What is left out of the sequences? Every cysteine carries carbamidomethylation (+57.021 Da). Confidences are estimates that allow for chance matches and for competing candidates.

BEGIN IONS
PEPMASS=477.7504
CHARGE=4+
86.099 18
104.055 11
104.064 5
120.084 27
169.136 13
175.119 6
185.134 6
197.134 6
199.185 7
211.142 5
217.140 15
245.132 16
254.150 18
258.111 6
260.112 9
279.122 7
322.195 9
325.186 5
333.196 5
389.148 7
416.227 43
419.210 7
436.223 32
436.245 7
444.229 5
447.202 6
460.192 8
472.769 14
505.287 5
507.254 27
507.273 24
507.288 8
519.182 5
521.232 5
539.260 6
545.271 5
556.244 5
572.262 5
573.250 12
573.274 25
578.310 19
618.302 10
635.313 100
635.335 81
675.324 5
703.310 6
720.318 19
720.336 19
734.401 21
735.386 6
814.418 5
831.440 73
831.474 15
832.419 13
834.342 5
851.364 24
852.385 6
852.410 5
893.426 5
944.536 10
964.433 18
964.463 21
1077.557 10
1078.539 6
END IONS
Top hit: LAMQEFMILPVGAANFR
Confidence in the match: high
Modifications: none | Chemical formula: C87H138N22O22S2 | Calculated mass: 1906.9797 Da | Precursor error: -3.8 ppm | Matched intensity: 58% | Bonds covered: 12 of 16 | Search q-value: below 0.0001 | Organism: Homo sapiens | Observed mass: 1906.972 Da
Peak assignments: [(175.12, "y1"), (436.22, "y3"), (507.27, "y4"), (578.31, "y5"), (635.34, "y6"), (734.40, "y7"), (831.44, "y8"), (416.23, "y8++"), (944.54, "y9"), (472.77, "y9++"), (444.23, "b4"), (573.27, "b5"), (720.34, "b6"), (851.36, "b7"), (964.46, "b8"), (1077.56, "b9"), (419.21, "y3-NH3"), (618.30, "y6-NH3"), (814.42, "y8-NH3"), (556.24, "b5-NH3"), (703.31, "b6-NH3"), (834.34, "b7-NH3"), (245.13, "internal MI"), (254.15, "internal PVG"), (258.11, "internal QE"), (325.19, "internal PVGA"), (389.15, "internal MQE"), (505.29, "internal FMIL"), (86.10, "immonium L/I"), (104.06, "immonium M")]

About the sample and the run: This sample is of Homo sapiens origin. The sample: strain: 201B7 induced pluripotent stem cell line (passage 32); material: cell lysate tryptic digest. Digestion was done with trypsin. Acquisition instrument: TripleTOF 5600.